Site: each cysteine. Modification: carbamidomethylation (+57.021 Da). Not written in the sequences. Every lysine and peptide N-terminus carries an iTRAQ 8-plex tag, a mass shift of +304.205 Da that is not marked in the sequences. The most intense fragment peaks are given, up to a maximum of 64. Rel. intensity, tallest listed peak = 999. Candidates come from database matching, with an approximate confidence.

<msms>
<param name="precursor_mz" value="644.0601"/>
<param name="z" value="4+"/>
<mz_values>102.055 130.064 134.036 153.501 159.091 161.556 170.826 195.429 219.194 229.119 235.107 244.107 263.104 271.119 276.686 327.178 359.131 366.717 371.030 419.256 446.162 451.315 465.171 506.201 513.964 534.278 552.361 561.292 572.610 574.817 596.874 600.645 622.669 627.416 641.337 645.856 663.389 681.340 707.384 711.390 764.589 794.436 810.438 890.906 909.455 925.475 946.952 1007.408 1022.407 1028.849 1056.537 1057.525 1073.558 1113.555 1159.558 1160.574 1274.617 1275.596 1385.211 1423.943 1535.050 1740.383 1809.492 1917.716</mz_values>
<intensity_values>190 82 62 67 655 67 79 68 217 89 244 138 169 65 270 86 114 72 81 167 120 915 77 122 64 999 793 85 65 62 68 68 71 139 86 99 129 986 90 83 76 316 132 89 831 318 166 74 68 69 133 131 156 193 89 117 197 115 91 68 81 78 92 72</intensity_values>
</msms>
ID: NDFIDFGWDSFDEETK
Confidence: 99%
Other contenders: n/a
Calculated monoisotopic mass: 2572.2219 Da; Mass error: -4.1 ppm; Explained intensity: 71%; Bond coverage: 13 of 15; Measured neutral mass: 2572.211 Da; Residues the ladder does not order: S10-F11
Peak identities:
- 102.055: imm E
- 159.091: imm W
- 229.119: internal-ID
- 235.107: internal-SF
- 244.107: internal-GW
- 263.104: internal-DF
- 276.686: y2(2+)
- 359.131: internal-GWD
- 419.256: b1
- 446.162: internal-GWDS
- 451.315: y1
- 506.201: internal-DFGW
- 534.278: b2
- 552.361: y2
- 663.389: y3-H2O
- 681.340: b3
- 794.436: b4
- 810.438: y4
- 909.455: b5
- 925.475: y5
- 946.952: y13(2+)
- 1056.537: b6
- 1113.555: b7
- 1159.558: y7
- 1274.617: y8

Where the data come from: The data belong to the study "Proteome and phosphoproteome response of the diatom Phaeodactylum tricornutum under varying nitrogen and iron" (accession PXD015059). Biological source: Phaeodactylum tricornutum. Sample details: material: cells. The digest was prepared with trypsin. Instrument = LTQ Orbitrap Velos.